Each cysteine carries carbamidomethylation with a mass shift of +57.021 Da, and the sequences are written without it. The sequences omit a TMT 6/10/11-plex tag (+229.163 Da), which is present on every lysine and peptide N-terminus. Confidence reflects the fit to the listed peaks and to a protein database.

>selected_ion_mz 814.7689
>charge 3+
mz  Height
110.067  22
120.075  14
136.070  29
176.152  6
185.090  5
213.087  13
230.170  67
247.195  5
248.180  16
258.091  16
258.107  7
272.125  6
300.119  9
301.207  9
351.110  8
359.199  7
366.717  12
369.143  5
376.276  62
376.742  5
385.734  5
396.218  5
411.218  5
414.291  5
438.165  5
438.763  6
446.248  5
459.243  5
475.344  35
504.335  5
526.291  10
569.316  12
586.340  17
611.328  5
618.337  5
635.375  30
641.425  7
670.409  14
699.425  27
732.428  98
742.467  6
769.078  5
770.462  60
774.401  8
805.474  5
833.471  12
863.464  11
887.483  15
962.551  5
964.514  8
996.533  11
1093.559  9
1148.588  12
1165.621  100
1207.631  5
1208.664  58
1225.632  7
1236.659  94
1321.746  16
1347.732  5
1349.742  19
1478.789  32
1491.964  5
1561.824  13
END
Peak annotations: 376.276 -> y1 +K, 475.344 -> y2 +V, 635.375 -> y3 +C, 732.428 -> y4 +P, 366.717 -> y4 2+, 863.464 -> y5 +M, 964.514 -> y6 +T, 1093.559 -> y7 +E, 396.218 -> b4 2+, 526.291 -> b6 2+ +LF, 1165.621 -> b7 +N, 1236.659 -> b8 +A, 1349.742 -> b9 +I, 1478.789 -> b10 +E, 774.401 -> b4-NH3, 887.483 -> b5-NH3, 1148.588 -> b7-NH3, 1561.824 -> b11-H2O, 1208.664 -> a8, 1321.746 -> a9, 258.091 -> int PC, 230.170 -> cleaved tag
Sequences that fit:
- EREFLFNAIETMPCVK, secure
Elemental formula: C104[13C]8H178N24[15N]2O30S2
Precursor mass error: -0.2 ppm
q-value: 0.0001
Taxon: Homo sapiens
Order not shown by the fragments: E1-F4, L5-F6

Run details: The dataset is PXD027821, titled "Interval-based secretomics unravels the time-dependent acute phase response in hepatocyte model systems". Origin (species): Homo sapiens. Sample details: material: secretome (cell culture supernatant). The digesting enzyme was trypsin. Data acquired on Q Exactive.